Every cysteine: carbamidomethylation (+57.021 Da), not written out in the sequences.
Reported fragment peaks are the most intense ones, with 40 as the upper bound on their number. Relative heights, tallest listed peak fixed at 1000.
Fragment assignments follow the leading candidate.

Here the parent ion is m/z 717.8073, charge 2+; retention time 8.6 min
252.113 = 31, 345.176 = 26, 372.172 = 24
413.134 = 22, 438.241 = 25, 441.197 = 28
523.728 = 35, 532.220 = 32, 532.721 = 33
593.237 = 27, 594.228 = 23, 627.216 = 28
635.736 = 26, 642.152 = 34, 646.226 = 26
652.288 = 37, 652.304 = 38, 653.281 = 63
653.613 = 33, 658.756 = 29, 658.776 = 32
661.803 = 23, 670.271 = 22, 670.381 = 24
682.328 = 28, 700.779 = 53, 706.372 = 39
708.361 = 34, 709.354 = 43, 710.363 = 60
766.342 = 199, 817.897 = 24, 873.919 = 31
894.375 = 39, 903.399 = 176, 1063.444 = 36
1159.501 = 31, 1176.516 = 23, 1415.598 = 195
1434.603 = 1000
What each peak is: 372.17 is b3; 532.22 is y8²⁺; 532.72 is y8²⁺ M+1; 652.30 is y5; 653.28 is y10²⁺; 766.34 is y6; 903.40 is y7; 1063.44 is y8; 1159.50 is y9-NH3; 1176.52 is y9; 1434.60 is precursor
Match: EELCHNYAQDR (very strong, 99%)
Mods: only the fixed ones
Molecular formula: C58H87N19O22S
Precursor error: +0.5 ppm
Backbone bonds with an ion: 6 of 10
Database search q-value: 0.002
Species: Mus musculus
Peptide ends: one end was not made by the enzyme
Stretches of unproven order: Y7-R11

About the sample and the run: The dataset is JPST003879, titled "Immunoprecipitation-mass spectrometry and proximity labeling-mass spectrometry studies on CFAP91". organism=Mus musculus. Sample conditions: method: nanoLC-MS/MS, timsTOF Pro. Enzyme: trypsin.